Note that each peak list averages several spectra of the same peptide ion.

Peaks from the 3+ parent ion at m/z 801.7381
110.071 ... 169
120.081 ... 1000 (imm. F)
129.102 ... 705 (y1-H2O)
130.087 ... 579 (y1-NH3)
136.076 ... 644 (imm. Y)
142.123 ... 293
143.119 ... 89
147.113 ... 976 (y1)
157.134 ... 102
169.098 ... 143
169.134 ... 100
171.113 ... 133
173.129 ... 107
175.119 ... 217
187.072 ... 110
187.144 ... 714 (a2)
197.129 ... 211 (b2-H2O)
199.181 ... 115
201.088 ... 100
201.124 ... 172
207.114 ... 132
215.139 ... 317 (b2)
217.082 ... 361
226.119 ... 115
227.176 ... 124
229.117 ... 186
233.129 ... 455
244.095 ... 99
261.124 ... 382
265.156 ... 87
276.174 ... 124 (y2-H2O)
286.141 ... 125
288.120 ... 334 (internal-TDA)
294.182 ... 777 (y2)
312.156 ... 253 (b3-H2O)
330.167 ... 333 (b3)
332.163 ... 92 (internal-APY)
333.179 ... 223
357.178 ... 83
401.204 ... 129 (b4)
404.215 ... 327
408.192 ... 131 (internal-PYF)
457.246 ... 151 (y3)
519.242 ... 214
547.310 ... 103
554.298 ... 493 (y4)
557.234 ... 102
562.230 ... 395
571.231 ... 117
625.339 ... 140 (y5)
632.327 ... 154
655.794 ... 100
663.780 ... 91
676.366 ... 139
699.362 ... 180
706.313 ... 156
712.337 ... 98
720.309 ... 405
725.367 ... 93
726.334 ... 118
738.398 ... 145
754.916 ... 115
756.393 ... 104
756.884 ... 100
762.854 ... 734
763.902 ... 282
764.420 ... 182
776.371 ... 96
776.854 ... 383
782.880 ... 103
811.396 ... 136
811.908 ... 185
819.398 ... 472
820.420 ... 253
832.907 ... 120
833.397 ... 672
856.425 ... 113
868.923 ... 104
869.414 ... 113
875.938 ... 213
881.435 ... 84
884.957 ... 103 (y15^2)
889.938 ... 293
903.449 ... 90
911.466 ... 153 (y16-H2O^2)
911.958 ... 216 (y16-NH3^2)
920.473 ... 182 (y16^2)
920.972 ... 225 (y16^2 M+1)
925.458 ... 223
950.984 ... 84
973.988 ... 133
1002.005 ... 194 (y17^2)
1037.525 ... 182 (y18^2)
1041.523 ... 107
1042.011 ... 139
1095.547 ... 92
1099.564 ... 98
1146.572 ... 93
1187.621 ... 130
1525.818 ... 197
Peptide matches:
1. ITDAYAENPQIANLLLAPYFK with a potassium ion in place of a proton (+37.956 Da) (unlocalised): 0.99

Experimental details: The biological material was derived from Escherichia coli. These are HCD spectra.